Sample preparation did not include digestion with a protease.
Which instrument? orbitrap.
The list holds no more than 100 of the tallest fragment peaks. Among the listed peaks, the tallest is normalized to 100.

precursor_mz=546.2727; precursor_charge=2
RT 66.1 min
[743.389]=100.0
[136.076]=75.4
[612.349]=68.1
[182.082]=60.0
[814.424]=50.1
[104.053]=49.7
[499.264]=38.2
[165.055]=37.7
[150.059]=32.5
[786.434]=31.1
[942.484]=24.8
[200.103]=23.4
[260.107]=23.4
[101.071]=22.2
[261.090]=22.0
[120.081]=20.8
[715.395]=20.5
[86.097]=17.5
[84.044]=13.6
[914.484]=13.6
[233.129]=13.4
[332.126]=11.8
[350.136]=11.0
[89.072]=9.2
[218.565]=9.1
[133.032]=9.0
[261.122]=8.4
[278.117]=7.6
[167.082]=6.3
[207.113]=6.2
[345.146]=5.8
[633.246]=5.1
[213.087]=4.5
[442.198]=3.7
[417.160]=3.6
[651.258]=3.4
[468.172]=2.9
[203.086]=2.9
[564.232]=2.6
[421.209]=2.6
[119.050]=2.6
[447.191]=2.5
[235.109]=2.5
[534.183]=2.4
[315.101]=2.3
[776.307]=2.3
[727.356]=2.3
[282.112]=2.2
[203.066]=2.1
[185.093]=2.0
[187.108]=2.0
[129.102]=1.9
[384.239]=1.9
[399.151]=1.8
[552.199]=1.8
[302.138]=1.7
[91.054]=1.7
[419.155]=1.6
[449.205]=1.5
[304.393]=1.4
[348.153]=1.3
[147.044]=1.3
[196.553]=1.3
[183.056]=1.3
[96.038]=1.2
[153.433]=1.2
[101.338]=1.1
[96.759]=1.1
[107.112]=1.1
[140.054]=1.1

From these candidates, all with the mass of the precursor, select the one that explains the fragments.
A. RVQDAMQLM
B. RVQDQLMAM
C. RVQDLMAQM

C fits best.

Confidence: almost certain
Peak assignments: 84.044 is Imm-Q-NH3, 86.097 is Imm-L/I, 101.071 is Imm-Q, 104.053 is Imm-M, 150.059 is y1, 200.103 is int. AQ, 203.086 is int. MA, 260.107 is y2-H2O, 261.090 is y2-NH3, 278.117 is y2, 332.126 is y3-NH3, 384.239 is b3, 499.264 is b4, 612.349 is b5, 715.395 is a6, 743.389 is b6, 786.434 is a7, 814.424 is b7, 914.484 is a8, 942.484 is b8
Looks chimeric with: FSDVDSPYY, charge 2, m/z 546.73; its peaks: 182.082 is y1, 235.109 is b2, 345.146 is y2, 350.136 is b3, 442.198 is y3, 449.205 is b4, 564.232 is b5